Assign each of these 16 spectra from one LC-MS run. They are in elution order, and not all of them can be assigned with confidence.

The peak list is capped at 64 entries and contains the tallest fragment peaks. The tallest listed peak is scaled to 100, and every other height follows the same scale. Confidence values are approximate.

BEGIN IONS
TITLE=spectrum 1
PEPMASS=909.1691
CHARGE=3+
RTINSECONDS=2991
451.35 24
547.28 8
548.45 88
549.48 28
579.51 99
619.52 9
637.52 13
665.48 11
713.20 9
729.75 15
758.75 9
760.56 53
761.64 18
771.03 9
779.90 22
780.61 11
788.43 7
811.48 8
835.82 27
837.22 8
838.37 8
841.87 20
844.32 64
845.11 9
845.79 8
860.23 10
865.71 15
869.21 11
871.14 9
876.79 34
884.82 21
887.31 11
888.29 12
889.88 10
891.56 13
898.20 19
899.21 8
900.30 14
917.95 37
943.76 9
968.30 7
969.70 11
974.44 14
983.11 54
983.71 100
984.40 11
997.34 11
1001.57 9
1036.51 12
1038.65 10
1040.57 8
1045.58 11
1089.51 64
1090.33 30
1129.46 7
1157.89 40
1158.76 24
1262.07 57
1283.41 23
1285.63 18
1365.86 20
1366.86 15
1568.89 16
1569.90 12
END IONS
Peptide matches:
* (+304.21)-TK(+304.21)SESTSGATQFMPDPK(+304.21) with an M+1 precursor (99%)
Share of listed intensity explained: 37%
Source protein: MICOS complex subunit MIC27 (APOOL, Q6UXV4)
Position in protein: 233-249
What each peak is: y1 at 451.35, y2 at 548.45, y2 iso1 at 549.48, b7²⁺ at 665.48, b9²⁺ at 729.75, y4 at 760.56, y4 iso1 at 761.64, b10-H2O²⁺ at 771.03, b10²⁺ at 779.90, b11²⁺ at 844.32, y5 at 891.56, b12²⁺ at 917.95, b13²⁺ at 983.11, y6 at 1038.65, b15²⁺ at 1089.51, b16-NH3²⁺ at 1129.46

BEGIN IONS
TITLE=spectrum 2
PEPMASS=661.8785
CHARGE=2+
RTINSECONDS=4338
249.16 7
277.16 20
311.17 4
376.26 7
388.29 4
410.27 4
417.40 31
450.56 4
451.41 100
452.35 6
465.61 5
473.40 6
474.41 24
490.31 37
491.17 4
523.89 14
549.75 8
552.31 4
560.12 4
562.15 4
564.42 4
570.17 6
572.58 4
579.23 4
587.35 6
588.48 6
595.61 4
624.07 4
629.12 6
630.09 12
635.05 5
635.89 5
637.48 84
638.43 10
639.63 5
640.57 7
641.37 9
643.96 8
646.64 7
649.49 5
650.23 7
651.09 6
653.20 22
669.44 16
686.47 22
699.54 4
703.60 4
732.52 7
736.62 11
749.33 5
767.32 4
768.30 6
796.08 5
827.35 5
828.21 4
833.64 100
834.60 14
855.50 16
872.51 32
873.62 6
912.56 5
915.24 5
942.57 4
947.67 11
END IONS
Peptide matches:
* FEVNPVWK(+304.21) (99%)
Mass error: +5.2 ppm
Share of listed intensity explained: 73%
Source protein: CTP synthase 1 (CTPS1, P17812)
Position in protein: 482-489
What each peak is: a2 at 249.16, b2 at 277.16, b3 at 376.26, y4²⁺ at 417.40, y1 at 451.41, y1 iso1 at 452.35, y5²⁺ at 474.41, b4 at 490.31, b4 iso1 at 491.17, y6²⁺ at 523.89, b5 at 587.35, y2 at 637.48, y2 iso1 at 638.43, prec-H2O²⁺ at 653.20, b6-NH3 at 669.44, b6 at 686.47, y3 at 736.62, y4 at 833.64, y4 iso1 at 834.60, b7-NH3 at 855.50, b7 at 872.51, b7 iso1 at 873.62, y5 at 947.67

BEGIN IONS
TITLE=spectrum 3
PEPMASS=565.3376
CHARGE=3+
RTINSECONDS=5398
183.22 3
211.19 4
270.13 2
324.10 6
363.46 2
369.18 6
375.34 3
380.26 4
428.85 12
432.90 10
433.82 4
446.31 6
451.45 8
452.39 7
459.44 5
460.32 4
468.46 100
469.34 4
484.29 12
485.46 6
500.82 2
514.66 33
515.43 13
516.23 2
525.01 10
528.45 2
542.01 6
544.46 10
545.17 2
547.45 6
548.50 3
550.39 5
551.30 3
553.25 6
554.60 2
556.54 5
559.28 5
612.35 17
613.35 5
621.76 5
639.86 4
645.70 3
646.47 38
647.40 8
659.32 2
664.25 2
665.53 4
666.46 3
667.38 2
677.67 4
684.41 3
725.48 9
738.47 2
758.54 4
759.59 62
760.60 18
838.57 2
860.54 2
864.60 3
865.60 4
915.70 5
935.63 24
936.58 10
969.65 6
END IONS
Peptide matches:
* (+304.21)-ELVIPLIQN(+0.98)GHR (98%)
Mass error: +3.7 ppm
Share of listed intensity explained: 57%
Source protein: G-patch domain and KOW motifs-containing protein (GPKOW, Q92917)
Position in protein: 68-79
What each peak is: y3 at 369.18, b5²⁺ at 428.85, y8²⁺ at 468.46, y4 at 484.29, y9²⁺ at 525.01, b7²⁺ at 542.01, b2 at 547.45, y5 at 612.35, y5 iso1 at 613.35, b3 at 646.47, b3 iso1 at 647.40, y6 at 725.48, b4 at 759.59, y8 at 935.63, y8 iso1 at 936.58, b6 at 969.65

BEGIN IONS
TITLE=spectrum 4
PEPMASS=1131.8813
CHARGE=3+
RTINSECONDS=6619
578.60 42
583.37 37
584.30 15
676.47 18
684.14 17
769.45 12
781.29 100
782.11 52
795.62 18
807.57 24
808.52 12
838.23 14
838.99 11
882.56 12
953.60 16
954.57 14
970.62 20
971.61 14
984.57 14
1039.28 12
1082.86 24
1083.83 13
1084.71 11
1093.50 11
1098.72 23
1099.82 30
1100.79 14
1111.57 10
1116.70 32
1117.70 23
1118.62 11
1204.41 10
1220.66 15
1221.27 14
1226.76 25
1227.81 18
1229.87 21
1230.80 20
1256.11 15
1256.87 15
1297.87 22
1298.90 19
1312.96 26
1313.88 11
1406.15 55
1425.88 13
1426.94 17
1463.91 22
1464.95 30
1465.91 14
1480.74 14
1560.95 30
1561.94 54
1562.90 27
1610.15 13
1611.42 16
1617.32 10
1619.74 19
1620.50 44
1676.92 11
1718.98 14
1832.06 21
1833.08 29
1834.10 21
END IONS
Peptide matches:
* (+304.21)-EIEMYQGAAQYEN(+0.98)PPHIYALADNMYR with an M+1 precursor (70%)
* (+304.21)-EIEMYQGAAQYENPPHIYALADNMYR with an M+2 precursor (10%)
A deamidated peptide is hard to tell from a heavier isotope of the unmodified one.
What each peak is under the best match: b7²⁺ at 578.60, y4 at 583.37, y4 iso1 at 584.30, b3 at 676.47, y11²⁺ at 684.14, y6 at 769.45, y13²⁺ at 781.29, b4 at 807.57, b4 iso1 at 808.52, y7 at 882.56, y8 at 953.60, b5 at 970.62, b5 iso1 at 971.61, y16²⁺ at 984.57, b16²⁺ at 1082.86, b6 at 1098.72, y9 at 1116.70, y9 iso1 at 1117.70, b18²⁺ at 1220.66, b8 at 1226.76, b8 iso1 at 1227.81, y10 at 1229.87, y10 iso1 at 1230.80, b19²⁺ at 1256.11, b9 at 1297.87, b9 iso1 at 1298.90, b20²⁺ at 1312.96, b22²⁺ at 1406.15, b10 at 1425.88, y12 at 1463.91, y13 at 1560.95, b25²⁺ at 1610.15, b13 at 1833.08, b13 iso1 at 1834.10

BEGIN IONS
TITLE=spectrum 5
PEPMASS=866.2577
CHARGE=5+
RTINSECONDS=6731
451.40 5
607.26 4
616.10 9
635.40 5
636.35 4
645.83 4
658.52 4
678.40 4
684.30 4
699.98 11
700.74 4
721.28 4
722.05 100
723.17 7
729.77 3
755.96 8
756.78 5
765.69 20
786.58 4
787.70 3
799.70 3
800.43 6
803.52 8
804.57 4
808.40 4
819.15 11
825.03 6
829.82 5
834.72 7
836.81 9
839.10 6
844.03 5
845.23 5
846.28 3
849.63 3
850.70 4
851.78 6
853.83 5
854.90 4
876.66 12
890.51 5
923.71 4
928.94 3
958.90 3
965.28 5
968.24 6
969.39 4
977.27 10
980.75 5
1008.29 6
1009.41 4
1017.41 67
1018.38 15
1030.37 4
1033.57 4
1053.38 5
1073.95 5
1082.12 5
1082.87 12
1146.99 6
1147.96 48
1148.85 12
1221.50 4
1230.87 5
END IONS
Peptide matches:
* (+304.21)-GTAAENK(+304.21)ENLDPSNLMPPPNQTPAPDQPFALSTVR with an M+1 precursor (85%)
Share of listed intensity explained: 30%
Source protein: Holocytochrome c-type synthase (HCCS, P53701)
Position in protein: 70-104
What each peak is: y11²⁺ at 616.10, y13²⁺ at 699.98, b10²⁺ at 819.15, b11²⁺ at 876.66, y8 at 890.51, y19²⁺ at 1017.41, y20²⁺ at 1082.87, b16²⁺ at 1147.96

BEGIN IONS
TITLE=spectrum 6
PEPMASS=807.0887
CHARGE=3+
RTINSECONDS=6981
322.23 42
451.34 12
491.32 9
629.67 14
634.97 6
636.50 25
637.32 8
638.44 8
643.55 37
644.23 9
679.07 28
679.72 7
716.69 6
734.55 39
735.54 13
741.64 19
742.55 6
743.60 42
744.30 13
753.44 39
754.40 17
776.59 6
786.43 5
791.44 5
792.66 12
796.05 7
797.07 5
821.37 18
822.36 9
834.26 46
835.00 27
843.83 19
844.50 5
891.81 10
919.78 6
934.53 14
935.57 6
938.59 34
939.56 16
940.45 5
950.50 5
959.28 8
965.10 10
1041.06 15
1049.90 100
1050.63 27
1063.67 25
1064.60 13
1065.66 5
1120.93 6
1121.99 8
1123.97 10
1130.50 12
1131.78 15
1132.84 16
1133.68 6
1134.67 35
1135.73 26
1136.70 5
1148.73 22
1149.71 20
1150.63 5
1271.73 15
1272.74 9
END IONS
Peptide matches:
* (+304.21)-WFN(+0.98)GQPIHAELSPVTDFR (98%)
Mass error: +6.2 ppm
Share of listed intensity explained: 70%
Source protein: Splicing factor U2AF 35 kDa subunit (U2AF1, Q01081)
Position in protein: 134-151
What each peak is: y2 at 322.23, b1 at 491.32, y11²⁺ at 636.50, b8²⁺ at 643.55, b9²⁺ at 679.07, y6 at 734.55, y6 iso1 at 735.54, y13²⁺ at 741.64, b10²⁺ at 743.60, b3 at 753.44, b3 iso1 at 754.40, y7 at 821.37, y7 iso1 at 822.36, y15²⁺ at 834.26, b12²⁺ at 843.83, y16²⁺ or b13²⁺ at 891.81, y8 at 934.53, y8 iso1 at 935.57, b5 at 938.59, b5 iso1 at 939.56, y17²⁺ at 965.10, b16²⁺ at 1049.90, y9 at 1063.67, y9 iso1 at 1064.60, y10 at 1134.67, y10 iso1 at 1135.73, b7 at 1148.73, b7 iso1 at 1149.71, y11 at 1271.73, y11 iso1 at 1272.74

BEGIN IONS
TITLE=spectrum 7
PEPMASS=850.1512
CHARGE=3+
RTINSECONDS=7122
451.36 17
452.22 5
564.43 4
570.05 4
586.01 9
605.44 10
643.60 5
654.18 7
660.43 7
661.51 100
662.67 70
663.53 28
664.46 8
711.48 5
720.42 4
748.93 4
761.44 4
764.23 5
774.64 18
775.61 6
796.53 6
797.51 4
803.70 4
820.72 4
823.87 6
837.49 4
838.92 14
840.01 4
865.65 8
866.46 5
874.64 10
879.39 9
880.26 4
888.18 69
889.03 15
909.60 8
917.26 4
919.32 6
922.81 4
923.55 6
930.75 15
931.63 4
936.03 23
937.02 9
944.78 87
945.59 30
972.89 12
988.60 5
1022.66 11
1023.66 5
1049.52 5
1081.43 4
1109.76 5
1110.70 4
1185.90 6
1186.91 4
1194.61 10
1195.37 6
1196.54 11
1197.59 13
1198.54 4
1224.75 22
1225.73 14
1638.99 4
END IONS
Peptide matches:
* (+304.21)-FSQELLSN(+0.98)GELNHLPLK(+304.21) (95%)
Mass error: +4.9 ppm
Share of listed intensity explained: 49%
Source protein: Nucleolar transcription factor 1 (UBTF, P17480)
Position in protein: 578-594
What each peak is: y1 at 451.36, y2 at 564.43, y7²⁺ at 570.05, y3-H2O at 643.60, y3 at 661.51, y10-H2O²⁺ at 711.48, y10²⁺ at 720.42, y11²⁺ at 764.23, y4 at 774.64, y4 iso1 at 775.61, b4 at 796.53, y12²⁺ at 820.72, b13²⁺ at 888.18, b5 at 909.60, b14²⁺ at 944.78, b6 at 1022.66, b6 iso1 at 1023.66, b7 at 1109.76, b7 iso1 at 1110.70, b8 at 1224.75, b8 iso1 at 1225.73

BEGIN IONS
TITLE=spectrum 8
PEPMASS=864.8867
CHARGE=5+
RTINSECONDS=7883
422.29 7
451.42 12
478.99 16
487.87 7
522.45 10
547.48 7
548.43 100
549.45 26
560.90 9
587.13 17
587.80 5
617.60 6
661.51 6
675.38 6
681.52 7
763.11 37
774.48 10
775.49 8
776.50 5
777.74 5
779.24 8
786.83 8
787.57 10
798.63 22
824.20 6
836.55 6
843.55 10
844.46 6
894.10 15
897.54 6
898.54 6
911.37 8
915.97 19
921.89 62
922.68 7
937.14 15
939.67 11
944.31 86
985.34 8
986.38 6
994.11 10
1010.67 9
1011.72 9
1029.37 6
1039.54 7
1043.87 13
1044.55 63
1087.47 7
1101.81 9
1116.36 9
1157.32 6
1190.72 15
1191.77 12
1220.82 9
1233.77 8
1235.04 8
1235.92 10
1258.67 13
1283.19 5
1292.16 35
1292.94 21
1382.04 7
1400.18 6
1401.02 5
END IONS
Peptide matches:
* (+304.21)-DSPAVSLSEPATQQASLDVEK(+304.21)PVGVAASLSDIPK(+304.21) with an M+1 precursor (90%)
Share of listed intensity explained: 29%
Source protein: Genetic suppressor element 1 (GSE1, Q14687)
Position in protein: 912-945
What each peak is: y1 at 451.42, y2 at 548.43, y2 iso1 at 549.45, y3 at 661.51, b4 at 675.38, y11²⁺ at 681.52, b5 at 774.48, b6-H2O at 843.55, b6-H2O iso1 at 844.46, b15²⁺ at 894.10, b17-H2O²⁺ at 985.34, b17²⁺ at 994.11, y24³⁺ at 1011.72, y27³⁺ at 1116.36, b9 at 1190.72, b9 iso1 at 1191.77, b21²⁺ at 1382.04

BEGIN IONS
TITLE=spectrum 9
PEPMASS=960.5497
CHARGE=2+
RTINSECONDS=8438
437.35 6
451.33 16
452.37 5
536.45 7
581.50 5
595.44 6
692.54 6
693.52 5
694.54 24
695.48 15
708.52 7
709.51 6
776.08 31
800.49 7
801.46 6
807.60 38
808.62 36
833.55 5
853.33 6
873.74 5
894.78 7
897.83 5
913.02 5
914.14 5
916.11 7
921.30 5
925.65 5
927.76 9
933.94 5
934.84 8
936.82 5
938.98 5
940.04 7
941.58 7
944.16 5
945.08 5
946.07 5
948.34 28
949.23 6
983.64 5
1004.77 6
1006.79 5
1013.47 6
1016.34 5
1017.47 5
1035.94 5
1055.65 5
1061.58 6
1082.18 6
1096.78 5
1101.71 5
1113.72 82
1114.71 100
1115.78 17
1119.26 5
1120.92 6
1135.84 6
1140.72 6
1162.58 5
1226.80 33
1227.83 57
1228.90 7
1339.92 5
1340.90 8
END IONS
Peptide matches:
* VGVDPLIIPTDYWK(+304.21) (70%)
What each peak is: y1 at 451.33, y1 iso1 at 452.37, b6 at 581.50, b7 at 694.54, y3 at 800.49, b8 at 807.60, y6 at 1113.72, y7 at 1226.80, y8 at 1339.92

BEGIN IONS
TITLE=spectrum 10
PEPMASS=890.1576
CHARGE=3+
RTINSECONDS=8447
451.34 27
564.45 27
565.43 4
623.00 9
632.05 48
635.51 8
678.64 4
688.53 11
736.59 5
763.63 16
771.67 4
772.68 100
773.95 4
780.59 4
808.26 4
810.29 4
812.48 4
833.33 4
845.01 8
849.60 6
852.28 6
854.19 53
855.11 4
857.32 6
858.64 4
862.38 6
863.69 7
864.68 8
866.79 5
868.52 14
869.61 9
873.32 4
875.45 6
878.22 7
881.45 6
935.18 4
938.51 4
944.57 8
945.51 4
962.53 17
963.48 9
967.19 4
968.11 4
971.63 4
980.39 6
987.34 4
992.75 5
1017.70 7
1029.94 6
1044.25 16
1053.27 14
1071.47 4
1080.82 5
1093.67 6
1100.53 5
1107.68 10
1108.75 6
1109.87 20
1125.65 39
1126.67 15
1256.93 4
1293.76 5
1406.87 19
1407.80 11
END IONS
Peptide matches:
* LLSSAFDEVYPALPSDVQTAIK(+304.21) (99%)
Mass error: +6.7 ppm
Share of listed intensity explained: 71%
Source protein: Importin-5 (IPO5, O00410)
Position in protein: 69-90
What each peak is: y1 at 451.34, y2 at 564.45, y2 iso1 at 565.43, y9²⁺ at 632.05, y3 at 635.51, y10²⁺ at 688.53, y4 at 736.59, y12-H2O²⁺ at 763.63, y12²⁺ at 772.68, y13²⁺ at 854.19, y5 at 864.68, b9-H2O at 944.57, b9-H2O iso1 at 945.51, b9 at 962.53, b9 iso1 at 963.48, b18²⁺ at 967.19, y15²⁺ at 968.11, b20-H2O²⁺ at 1044.25, b20²⁺ at 1053.27, b10-H2O at 1107.68, b10-H2O iso1 at 1108.75, b21²⁺ at 1109.87, b10 at 1125.65, b10 iso1 at 1126.67, b12 at 1293.76, b13 at 1406.87, b13 iso1 at 1407.80

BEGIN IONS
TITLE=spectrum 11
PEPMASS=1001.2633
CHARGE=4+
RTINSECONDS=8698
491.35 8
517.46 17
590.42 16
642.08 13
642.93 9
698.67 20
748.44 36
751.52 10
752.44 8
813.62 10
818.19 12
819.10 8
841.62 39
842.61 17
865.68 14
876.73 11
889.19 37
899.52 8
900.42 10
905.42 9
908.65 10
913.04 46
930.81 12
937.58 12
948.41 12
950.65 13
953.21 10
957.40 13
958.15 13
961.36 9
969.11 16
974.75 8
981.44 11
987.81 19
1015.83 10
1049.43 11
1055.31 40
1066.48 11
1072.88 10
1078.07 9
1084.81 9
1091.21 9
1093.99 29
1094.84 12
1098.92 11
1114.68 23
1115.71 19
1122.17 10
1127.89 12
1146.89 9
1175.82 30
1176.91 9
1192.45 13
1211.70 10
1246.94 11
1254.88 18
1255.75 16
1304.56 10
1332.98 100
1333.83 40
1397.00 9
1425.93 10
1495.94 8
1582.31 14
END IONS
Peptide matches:
* (+304.21)-VGEPGQAGN(+0.98)PALVSAYGTGLEGGTTGIQSEFFINTTR (25%)
* (+304.21)-VGEPGQAGNPALVSAYGTGLEGGTTGIQSEFFIN(+0.98)TTR (20%)
* (+304.21)-VGEPGQ(+0.98)AGNPALVSAYGTGLEGGTTGIQSEFFINTTR (10%)
The peaks do not settle the modification site.
What each peak is under the best match: y4 at 491.35, b3 at 590.42, b13²⁺ at 748.44, y6 at 751.52, y21²⁺ at 1093.99, y9 at 1114.68, b12 at 1397.00, b13 at 1495.94

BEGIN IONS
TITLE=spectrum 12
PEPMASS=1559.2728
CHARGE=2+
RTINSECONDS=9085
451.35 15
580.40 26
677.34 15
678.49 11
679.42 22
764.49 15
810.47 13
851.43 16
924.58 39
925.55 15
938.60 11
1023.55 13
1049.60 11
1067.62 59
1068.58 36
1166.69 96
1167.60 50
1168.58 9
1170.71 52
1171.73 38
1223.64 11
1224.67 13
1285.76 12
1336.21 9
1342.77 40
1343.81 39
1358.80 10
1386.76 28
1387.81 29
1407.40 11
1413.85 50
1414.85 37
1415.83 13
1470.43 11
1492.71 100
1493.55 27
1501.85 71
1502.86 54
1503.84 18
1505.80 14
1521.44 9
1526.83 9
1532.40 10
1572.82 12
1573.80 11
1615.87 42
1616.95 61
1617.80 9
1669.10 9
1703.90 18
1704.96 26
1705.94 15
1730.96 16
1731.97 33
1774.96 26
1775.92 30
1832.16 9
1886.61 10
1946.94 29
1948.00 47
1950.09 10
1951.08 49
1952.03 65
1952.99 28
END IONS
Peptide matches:
* (+304.21)-IMQSSSEVGYDAMAGDFVNMVEK(+304.21) with an M+1 precursor (99%)
Share of listed intensity explained: 71%
Source protein: 60 kDa heat shock protein, mitochondrial (HSPD1, P10809)
Position in protein: 494-516
What each peak is: y1 at 451.35, y2 at 580.40, b3 at 677.34, y3 at 679.42, b4 at 764.49, y4 at 810.47, b5 at 851.43, y5 at 924.58, y5 iso1 at 925.55, b6 at 938.60, y6 at 1023.55, b7-H2O at 1049.60, b7 at 1067.62, b7 iso1 at 1068.58, b8 at 1166.69, b8 iso1 at 1167.60, y7 at 1170.71, y7 iso1 at 1171.73, b9 at 1223.64, y8 at 1285.76, y9 at 1342.77, y9 iso1 at 1343.81, a10 at 1358.80, b10 at 1386.76, b10 iso1 at 1387.81, y10 at 1413.85, y10 iso1 at 1414.85, b11 at 1501.85, b11 iso1 at 1502.86, y11-H2O at 1526.83, b12 at 1572.82, b12 iso1 at 1573.80, y12 at 1615.87, b13 at 1703.90, y13 at 1730.96, b14 at 1774.96, b14 iso1 at 1775.92, b16 at 1946.94, y15 at 1951.08, y15 iso1 at 1952.03

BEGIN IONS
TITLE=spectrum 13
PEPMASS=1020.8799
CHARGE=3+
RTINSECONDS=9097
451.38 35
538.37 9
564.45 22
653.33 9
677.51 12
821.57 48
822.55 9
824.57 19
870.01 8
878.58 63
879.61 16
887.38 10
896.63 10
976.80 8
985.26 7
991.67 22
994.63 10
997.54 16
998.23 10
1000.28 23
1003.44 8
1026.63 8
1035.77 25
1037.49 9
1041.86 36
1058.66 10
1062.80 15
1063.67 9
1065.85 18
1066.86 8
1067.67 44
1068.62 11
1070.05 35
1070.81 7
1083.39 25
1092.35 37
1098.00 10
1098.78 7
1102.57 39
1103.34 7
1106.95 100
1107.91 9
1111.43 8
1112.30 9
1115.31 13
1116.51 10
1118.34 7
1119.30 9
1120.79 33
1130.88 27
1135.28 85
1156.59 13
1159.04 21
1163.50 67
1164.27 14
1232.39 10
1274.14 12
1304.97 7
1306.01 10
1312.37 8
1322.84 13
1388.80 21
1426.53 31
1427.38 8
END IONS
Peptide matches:
* (+304.21)-YLDSLGNPSAN(+0.98)GLYDLALGPADSK(+304.21) (80%)
What each peak is: y1 at 451.38, y2 at 538.37, y3 at 653.33, y5 at 821.57, y5 iso1 at 822.55, y14²⁺ at 870.01, y6 at 878.58, y6 iso1 at 879.61, b5 at 896.63, y7 at 991.67, y17²⁺ at 997.54, b16²⁺ at 1000.28, b17-H2O²⁺ at 1026.63, b17²⁺ at 1035.77, y8 at 1062.80, y8 iso1 at 1063.67, b7 at 1067.67, b7 iso1 at 1068.62, y19²⁺ or b18-H2O²⁺ at 1083.39, b18²⁺ at 1092.35, b19²⁺ at 1120.79, b23²⁺ at 1306.01, b10 at 1322.84

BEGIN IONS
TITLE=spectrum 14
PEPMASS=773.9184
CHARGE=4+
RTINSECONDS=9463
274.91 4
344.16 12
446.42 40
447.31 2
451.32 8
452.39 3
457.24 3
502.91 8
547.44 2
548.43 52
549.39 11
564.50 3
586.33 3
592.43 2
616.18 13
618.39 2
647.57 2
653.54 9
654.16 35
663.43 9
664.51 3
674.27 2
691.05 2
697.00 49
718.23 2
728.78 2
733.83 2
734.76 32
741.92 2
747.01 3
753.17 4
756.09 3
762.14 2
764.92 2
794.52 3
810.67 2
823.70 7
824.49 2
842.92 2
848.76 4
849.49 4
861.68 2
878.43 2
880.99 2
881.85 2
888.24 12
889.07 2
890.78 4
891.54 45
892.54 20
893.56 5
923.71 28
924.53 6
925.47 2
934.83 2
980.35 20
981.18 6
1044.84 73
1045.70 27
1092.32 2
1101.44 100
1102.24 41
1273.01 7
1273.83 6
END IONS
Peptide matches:
* (+304.21)-IREYFGEFGEIEAIELPMDPK(+304.21) with an M+1 precursor (99%)
Share of listed intensity explained: 59%
Source protein: Heterogeneous nuclear ribonucleoprotein A/B (HNRNPAB, Q99729)
Position in protein: 170-190
What each peak is: y2²⁺ at 274.91, y5²⁺ at 446.42, y1 at 451.32, y1 iso1 at 452.39, y6²⁺ at 502.91, y2 at 548.43, y2 iso1 at 549.39, y3 at 663.43, y3 iso1 at 664.51, y4 at 794.52, b11²⁺ at 823.70, b4-NH3 at 849.49, b12²⁺ at 888.24, y5 at 891.54, y5 iso1 at 892.54, b13²⁺ at 923.71, b14²⁺ at 980.35, b15²⁺ at 1044.84, b16²⁺ at 1101.44, b19²⁺ at 1273.01

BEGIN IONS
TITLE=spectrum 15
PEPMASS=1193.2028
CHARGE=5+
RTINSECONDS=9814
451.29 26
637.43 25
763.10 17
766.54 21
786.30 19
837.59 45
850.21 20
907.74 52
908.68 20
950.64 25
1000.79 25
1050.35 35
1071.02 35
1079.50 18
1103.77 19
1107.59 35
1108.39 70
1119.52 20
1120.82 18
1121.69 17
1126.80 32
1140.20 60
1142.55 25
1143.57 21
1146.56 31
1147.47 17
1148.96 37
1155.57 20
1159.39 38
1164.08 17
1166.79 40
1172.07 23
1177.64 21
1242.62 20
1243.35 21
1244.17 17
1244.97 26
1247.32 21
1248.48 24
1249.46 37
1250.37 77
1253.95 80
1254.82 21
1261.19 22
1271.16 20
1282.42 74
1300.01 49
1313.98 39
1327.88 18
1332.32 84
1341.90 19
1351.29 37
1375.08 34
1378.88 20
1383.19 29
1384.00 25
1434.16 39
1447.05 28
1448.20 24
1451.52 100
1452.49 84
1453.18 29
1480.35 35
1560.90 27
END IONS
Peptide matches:
* (+304.21)-QYDEALNK(+304.21)QDWVDGEPTEAEK(+304.21)DFWELASLDC(+57.02)YNHLAEWK(+304.21) with an M+2 precursor (40%)
* (+304.21)-QYDEALN(+0.98)K(+304.21)QDWVDGEPTEAEK(+304.21)DFWELASLDC(+57.02)YNHLAEWK(+304.21) with an M+1 precursor (20%)
* (+304.21)-QYDEALNK(+304.21)QDWVDGEPTEAEK(+304.21)DFWELASLDC(+57.02)YN(+0.98)HLAEWK(+304.21) with an M+1 precursor (20%)
A deamidated peptide is hard to tell from a heavier isotope of the unmodified one.
What each peak is under the best match: y1 at 451.29, y2 at 637.43, y9²⁺ at 763.10, y3 at 766.54, b8²⁺ at 786.30, y4 at 837.59, b9²⁺ at 850.21, b10²⁺ at 907.74, y5 at 950.64, b11²⁺ at 1000.79, b12²⁺ at 1050.35, b13²⁺ at 1107.59, b21³⁺ at 1120.82, y23³⁺ at 1155.57, b16²⁺ at 1249.46, b17²⁺ at 1300.01, y29³⁺ at 1383.19

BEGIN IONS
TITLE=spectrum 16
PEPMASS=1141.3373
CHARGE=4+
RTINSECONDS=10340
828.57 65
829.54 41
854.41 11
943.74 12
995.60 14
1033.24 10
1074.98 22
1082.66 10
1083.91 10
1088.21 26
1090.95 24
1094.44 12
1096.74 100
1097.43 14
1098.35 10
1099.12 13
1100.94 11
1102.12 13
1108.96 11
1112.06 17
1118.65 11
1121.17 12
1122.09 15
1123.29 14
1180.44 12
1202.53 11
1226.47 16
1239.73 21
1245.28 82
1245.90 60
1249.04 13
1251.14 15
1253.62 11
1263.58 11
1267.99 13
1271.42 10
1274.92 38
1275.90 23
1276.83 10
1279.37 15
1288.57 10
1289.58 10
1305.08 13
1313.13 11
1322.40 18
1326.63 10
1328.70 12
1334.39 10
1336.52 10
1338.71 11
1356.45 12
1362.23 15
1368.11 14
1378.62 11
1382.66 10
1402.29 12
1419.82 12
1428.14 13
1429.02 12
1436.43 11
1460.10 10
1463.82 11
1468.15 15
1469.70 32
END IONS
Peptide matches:
* (+304.21)-FQEMIETTLDMDQVENHEFLVK(+304.21)PSFDPNLSELR with an M+2 precursor (25%)
* (+304.21)-FQEMIETTLDMDQVEN(+0.98)HEFLVK(+304.21)PSFDPNLSELR with an M+1 precursor (15%)
A deamidated peptide is hard to tell from a heavier isotope of the unmodified one.
What each peak is under the best match: y7 at 828.57, y7 iso1 at 829.54, y8 at 943.74, b6 at 1082.66, b26³⁺ at 1245.28, y11 at 1274.92, y11 iso1 at 1275.90, y19²⁺ at 1288.57, b20²⁺ at 1378.62, b21²⁺ at 1428.14

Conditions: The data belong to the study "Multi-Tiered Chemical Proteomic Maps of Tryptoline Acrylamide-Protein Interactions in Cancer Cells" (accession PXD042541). Sampled organism(s): Homo sapiens. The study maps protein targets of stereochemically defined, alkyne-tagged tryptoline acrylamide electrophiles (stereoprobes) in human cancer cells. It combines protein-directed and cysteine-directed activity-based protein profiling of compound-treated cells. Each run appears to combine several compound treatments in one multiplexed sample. Experimental condition: strain: Ramos; material: cells. The sample was digested using trypsin. Precursors were fragmented using CID. Expect fragment mass errors of up to 0.5 m/z.